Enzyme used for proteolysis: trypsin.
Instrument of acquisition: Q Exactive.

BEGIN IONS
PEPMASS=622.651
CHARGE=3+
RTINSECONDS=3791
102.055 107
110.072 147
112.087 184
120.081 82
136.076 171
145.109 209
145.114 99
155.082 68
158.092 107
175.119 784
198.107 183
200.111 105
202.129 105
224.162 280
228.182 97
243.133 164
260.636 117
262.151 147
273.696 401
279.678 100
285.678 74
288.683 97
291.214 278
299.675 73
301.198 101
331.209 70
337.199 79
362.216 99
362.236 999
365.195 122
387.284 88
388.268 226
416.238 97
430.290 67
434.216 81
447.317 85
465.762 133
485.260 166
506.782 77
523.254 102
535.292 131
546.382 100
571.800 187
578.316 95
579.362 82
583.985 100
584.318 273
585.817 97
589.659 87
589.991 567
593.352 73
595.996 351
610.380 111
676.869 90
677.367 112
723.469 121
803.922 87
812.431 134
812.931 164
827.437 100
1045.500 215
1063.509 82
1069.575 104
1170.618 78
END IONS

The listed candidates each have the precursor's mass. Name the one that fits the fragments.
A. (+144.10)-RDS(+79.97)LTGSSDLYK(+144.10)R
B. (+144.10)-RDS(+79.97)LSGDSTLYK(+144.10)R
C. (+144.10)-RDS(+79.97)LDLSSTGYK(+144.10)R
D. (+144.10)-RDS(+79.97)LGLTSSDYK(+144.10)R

Option A: (+144.10)-RDS(+79.97)LTGSSDLYK(+144.10)R. b and y ions matched to peaks: 12 for A, 9 for B, 7 for C and 8 for D.

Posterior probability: 0.99
Fragment annotation:
362.24 → y(4)++
175.12 → y(1)
589.99 → precursor-H3PO4+++
224.16 → y(2)++
1045.50 → b(9)-H3PO4
145.11 → intact tag
112.09 → imm R-NH3
136.08 → imm Y
485.26 → b(3)-H3PO4
243.13 → b(3)-H3PO4++
535.29 → y(8)++
723.47 → y(4)
677.37 → y(11)-H3PO4++ isotope
610.38 → y(3)
158.09 → y(1)-NH3
200.11 → b(2)-NH3++
1069.58 → y(8)
523.25 → b(9)-H3PO4++
416.24 → b(2)
585.82 → y(9)++
676.87 → y(11)-H3PO4++
447.32 → y(2)
1170.62 → y(9)
506.78 → y(7)++
593.35 → y(3)-NH3
299.68 → b(4)-H3PO4++
430.29 → y(2)-NH3